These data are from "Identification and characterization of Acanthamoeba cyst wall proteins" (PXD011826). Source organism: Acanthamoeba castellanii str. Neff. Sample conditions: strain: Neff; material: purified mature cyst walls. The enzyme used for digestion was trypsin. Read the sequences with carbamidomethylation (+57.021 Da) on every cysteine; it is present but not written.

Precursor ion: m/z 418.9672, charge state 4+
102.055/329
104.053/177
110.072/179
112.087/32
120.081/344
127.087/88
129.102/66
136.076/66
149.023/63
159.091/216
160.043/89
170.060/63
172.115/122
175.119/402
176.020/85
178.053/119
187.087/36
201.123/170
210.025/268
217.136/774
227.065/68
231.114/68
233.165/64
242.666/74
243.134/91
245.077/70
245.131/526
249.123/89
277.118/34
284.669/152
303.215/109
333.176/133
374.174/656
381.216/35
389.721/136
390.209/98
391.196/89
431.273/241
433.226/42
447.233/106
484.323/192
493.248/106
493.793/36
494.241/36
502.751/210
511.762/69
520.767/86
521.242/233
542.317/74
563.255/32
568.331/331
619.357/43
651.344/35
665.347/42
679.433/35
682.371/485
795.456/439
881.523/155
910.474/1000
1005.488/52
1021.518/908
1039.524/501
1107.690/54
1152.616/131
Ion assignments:
910.47,y(7)
1021.52,y(8)-H2O
217.14,a(2)
374.17,b(3)
245.13,b(2)
1039.52,y(8)
682.37,y(5)
795.46,y(6)
175.12,y(1)
120.08,imm F
568.33,y(4)
102.06,imm E
431.27,y(3)
521.24,b(4)
110.07,imm H
104.05,imm M
284.67,y(4)++
389.72,y(6)-NH3++
333.18,y(5)-NH3++
1152.62,y(9)
303.22,y(2)
493.25,a(4)
447.23,y(7)-NH3++
243.13,IE internal
249.12,EF-CO internal
245.08,ED internal
511.76,y(8)-NH3++
227.07,ED-H2O internal
665.35,y(5)-NH3
277.12,EF internal
112.09,imm R-NH3
Sequence: MIEFLEDLNHQKR (very strong)
PTMs: none; Elemental formula: C73H117N21O22S; Backbone bonds with an ion: 11 of 12; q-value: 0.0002; Protein: Four-helix bundle copper-binding protein (ACA1_112520, L8H5E7); Precursor neutral mass: 1671.840 Da